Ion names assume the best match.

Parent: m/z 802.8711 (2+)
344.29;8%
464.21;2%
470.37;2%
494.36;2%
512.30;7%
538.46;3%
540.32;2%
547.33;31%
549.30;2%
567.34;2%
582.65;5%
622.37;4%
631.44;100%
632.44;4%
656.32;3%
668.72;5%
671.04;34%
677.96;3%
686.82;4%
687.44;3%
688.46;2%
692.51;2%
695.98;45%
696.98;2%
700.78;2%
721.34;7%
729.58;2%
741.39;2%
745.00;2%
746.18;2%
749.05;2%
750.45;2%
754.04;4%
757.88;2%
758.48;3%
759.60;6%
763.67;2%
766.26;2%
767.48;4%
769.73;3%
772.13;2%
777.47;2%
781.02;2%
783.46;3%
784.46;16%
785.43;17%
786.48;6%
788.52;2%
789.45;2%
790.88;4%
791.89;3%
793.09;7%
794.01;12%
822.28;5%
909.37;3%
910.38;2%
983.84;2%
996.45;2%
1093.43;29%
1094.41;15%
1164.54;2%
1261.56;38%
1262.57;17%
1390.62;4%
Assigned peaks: {"y5": 549.30, "y7 +GD": 721.34, "y8 +T": 822.28, "y9 +S": 909.37, "y11 +PS": 1093.43, "y11^2+": 547.33, "y12 +A": 1164.54, "y13 +P": 1261.56, "y13^2+": 631.44, "y14 +E": 1390.62, "y14^2+": 695.98, "b3 +TIE": 344.29, "b5 +PA": 512.30, "b8 +PSS": 783.46, "b5-H2O": 494.36, "parent-H2O^2+": 794.01, "y9 M+1": 910.38, "y11 M+1": 1094.41, "y13 M+1": 1262.57}
Likeliest peptide: TIEPAPSSTGDEEGSK (confident, 99%)
PTMs: none | Chemical formula: C65H105N17O30 | Calculated mass: 1603.7213 Da | Bonds covered: 8 of 15 | Order taken from the database: T1-I2, P6-S7, G10-D11, E12-K16

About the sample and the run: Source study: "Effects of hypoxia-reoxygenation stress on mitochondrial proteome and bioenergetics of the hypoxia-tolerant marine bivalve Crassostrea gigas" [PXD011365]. Taxon: Magallana gigas. The protease used was trypsin. The fragment scans are low resolution (about ±0.5 m/z).